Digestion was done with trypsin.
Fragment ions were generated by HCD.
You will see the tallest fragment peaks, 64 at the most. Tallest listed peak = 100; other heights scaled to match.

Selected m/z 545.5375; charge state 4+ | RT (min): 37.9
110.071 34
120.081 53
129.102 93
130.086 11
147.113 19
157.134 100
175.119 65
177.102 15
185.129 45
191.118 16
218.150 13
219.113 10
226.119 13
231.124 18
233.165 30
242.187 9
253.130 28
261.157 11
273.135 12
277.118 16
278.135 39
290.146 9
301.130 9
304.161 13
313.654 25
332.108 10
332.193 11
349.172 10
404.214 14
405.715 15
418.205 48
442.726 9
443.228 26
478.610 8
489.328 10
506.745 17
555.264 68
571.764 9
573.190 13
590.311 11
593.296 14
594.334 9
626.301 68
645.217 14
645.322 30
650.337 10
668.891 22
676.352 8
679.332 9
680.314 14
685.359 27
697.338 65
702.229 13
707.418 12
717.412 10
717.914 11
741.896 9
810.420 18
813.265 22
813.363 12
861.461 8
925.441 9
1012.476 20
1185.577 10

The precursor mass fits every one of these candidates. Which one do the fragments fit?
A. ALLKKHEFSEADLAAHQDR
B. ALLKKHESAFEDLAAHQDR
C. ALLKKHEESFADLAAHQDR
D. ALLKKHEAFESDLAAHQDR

Answer: D
Count the b and y ions that match: 17 for A, 17 for B, 17 for C and 19 for D.

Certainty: very high
Assignments: 110.07 is immonium H; 120.08 is immonium F; 157.13 is a2; 175.12 is y1; 185.13 is b2; 191.12 is internal AF-CO; 219.11 is internal AF; 242.19 is internal LK; 277.12 is internal FE; 278.14 is y4++; 290.15 is y2; 313.65 is y5++; 332.11 is internal ESD; 349.17 is y6++; 405.72 is y7++; 418.21 is y3; 506.75 is y9++; 555.26 is y4; 626.30 is y5; 676.35 is b12-H2O++; 679.33 is y6-H2O; 680.31 is y12++; 685.36 is b12++; 697.34 is y6; 741.90 is b13++; 810.42 is y7; 813.36 is y14++; 925.44 is y8; 1012.48 is y9